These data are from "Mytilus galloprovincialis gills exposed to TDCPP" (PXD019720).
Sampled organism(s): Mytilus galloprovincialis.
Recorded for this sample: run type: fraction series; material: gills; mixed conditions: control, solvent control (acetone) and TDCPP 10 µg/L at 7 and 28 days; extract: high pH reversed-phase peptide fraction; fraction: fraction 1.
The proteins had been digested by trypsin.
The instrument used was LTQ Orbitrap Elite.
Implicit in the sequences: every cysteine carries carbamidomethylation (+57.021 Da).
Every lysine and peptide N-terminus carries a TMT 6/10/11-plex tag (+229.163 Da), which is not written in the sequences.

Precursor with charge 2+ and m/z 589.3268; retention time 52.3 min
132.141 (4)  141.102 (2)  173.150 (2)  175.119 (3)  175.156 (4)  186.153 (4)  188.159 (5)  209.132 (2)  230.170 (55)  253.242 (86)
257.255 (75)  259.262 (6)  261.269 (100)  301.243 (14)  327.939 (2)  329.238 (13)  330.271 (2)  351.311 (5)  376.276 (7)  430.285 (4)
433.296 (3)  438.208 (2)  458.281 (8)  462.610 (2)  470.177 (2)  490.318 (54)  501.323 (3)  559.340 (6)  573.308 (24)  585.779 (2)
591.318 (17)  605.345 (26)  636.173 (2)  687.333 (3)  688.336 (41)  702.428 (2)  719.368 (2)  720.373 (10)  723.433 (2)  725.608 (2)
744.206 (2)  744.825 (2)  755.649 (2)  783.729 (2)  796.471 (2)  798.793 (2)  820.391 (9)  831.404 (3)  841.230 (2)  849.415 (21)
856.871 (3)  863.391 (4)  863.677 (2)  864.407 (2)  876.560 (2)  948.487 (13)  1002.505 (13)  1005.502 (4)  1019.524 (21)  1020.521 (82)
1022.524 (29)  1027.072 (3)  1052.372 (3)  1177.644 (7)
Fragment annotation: 376.276 y1, 433.296 y2, 490.318 y3, 605.345 y4, 720.373 y5, 849.415 y6, 329.238 b1, 458.281 b2, 573.308 b3, 688.336 b4, 831.404 y6-H2O, 301.243 a1, 430.285 a2, 1177.644 precursor, 230.170 whole tag
Assignment: VEDN(deam)GGK (0.99)
Theoretical neutral mass: 1176.6392 Da | Error: -0.1 ppm | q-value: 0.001 | Observed mass: 1176.639 Da | Order not fixed by the main ion series: none